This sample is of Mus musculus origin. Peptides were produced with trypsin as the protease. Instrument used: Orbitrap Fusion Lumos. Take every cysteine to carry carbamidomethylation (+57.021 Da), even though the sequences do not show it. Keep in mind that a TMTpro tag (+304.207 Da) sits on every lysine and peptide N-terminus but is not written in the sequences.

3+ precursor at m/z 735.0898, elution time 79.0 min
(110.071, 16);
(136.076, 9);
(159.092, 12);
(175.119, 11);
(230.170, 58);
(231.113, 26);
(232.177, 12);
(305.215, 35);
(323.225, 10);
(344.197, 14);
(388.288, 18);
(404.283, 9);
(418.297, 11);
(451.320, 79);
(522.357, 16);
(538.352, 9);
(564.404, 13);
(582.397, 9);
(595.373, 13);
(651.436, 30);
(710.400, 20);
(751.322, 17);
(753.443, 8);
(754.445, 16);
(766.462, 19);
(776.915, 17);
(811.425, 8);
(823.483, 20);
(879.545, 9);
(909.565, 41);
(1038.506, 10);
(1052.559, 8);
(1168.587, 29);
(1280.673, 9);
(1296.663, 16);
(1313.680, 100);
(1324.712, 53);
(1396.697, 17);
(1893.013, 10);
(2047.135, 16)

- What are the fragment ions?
  451.320  y1 +K
564.404  y2 +I
651.436  y3 +S
766.462  y4 +D
879.545  y5 +I
909.565  b3 +KGD
1324.712  b6 +WND
776.915  b8^2 +ID
710.400  b7-18^2
811.425  b9-18^2
159.092  imm W
305.215  whole tag

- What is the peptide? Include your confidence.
  KGDWNDIDSIK
Conf.: near certain
Alternative assignments: n/a

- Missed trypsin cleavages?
  The number of missed sites is 1: after K1.

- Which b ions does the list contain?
  b3, b6 and b8.

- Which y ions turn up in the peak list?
  y1, y2, y3, y4 and y5.